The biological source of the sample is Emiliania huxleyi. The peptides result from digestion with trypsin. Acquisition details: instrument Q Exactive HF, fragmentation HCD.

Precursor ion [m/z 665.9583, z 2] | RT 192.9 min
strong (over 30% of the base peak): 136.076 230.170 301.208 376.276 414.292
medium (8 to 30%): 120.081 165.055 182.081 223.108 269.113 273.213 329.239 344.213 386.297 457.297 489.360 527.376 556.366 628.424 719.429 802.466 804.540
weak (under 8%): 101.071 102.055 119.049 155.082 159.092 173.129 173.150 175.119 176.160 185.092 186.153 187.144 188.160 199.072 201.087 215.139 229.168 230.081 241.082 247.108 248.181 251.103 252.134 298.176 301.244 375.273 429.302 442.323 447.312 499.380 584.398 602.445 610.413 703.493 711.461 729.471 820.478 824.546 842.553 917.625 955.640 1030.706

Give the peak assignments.
187.144 is LT-CO internal; 215.139 is LT internal; 230.170 is intact tag; 273.213 is a(1); 301.208 is b(1); 376.276 is y(1); 386.297 is a(2); 414.292 is b(2); 489.360 is y(2); 499.380 is a(3); 527.376 is b(3); 602.445 is y(3); 610.413 is b(4)-H2O; 628.424 is b(4); 703.493 is y(4); 711.461 is b(5)-H2O; 729.471 is b(5); 804.540 is y(5); 824.546 is b(6)-H2O; 842.553 is b(6); 917.625 is y(6); 955.640 is b(7); 1030.706 is y(7)

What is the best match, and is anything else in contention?
[TMT6plex]-ALLTTILK[TMT6plex] [0.99]

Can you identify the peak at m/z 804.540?
The identity of the m/z 804.540 peak is y(5): the last 5 residues (TTILK), charge 1+.

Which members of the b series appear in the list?
b1, b2, b3, b4, b5, b6 and b7.